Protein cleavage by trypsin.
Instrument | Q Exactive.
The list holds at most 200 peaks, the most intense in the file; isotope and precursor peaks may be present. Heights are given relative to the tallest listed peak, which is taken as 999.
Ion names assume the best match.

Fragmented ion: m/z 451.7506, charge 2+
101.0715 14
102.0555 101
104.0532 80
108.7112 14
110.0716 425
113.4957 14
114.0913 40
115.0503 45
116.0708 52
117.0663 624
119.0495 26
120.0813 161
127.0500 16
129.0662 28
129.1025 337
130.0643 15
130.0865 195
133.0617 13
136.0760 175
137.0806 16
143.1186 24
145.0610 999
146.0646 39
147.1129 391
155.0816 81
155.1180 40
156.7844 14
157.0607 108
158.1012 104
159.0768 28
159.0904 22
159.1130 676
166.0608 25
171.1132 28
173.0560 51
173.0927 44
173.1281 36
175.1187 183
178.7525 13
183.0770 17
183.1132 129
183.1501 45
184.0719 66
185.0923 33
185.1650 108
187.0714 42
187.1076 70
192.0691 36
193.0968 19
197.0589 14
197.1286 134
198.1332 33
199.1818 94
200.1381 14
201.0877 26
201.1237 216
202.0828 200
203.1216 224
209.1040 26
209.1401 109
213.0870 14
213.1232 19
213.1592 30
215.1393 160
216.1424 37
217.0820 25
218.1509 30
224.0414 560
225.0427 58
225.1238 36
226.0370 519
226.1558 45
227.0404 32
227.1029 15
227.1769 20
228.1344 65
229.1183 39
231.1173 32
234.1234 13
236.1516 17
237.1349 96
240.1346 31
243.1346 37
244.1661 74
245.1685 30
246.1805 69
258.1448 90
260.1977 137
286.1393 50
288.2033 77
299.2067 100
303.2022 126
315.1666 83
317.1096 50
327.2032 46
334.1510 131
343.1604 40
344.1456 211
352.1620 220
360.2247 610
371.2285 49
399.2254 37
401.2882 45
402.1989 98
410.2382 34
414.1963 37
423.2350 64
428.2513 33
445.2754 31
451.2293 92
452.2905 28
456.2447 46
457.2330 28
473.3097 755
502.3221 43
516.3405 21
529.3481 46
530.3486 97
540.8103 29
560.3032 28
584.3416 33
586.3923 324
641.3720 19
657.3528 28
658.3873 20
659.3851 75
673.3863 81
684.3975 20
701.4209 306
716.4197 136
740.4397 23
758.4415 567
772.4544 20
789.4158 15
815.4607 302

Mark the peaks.
115.0503 -> internal GG | 117.0663 -> a2 | 127.0500 -> b2-H2O | 129.1025 -> y1-H2O | 130.0865 -> y1-NH3 | 143.1186 -> internal LG-CO | 145.0610 -> b2 | 146.0646 -> b2 iso1 | 147.1129 -> y1 | 171.1132 -> internal LG | 173.0560 -> internal GN(deam) | 184.0719 -> b3-H2O | 199.1818 -> internal LL-CO | 201.1237 -> internal N(deam)L-CO | 202.0828 -> b3 | 227.1769 -> internal LL | 228.1344 -> internal LGG | 229.1183 -> internal N(deam)L | 246.1805 -> y2 | 286.1393 -> internal GN(deam)L | 303.2022 -> y3 | 317.1096 -> b4 | 327.2032 -> internal LGGV | 343.1604 -> internal GGN(deam)L | 360.2247 -> y4 | 399.2254 -> internal GN(deam)LL | 473.3097 -> y5 | 586.3923 -> y6 | 684.3975 -> y7-NH3 | 701.4209 -> y7 | 758.4415 -> y8 | 815.4607 -> y9

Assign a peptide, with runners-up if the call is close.
SGGN(deam)LLGGVK 99%

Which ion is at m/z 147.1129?
m/z 147.1129 is identified as y1, representing the last residue (K), charge 1+.

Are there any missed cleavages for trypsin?
No missed sites.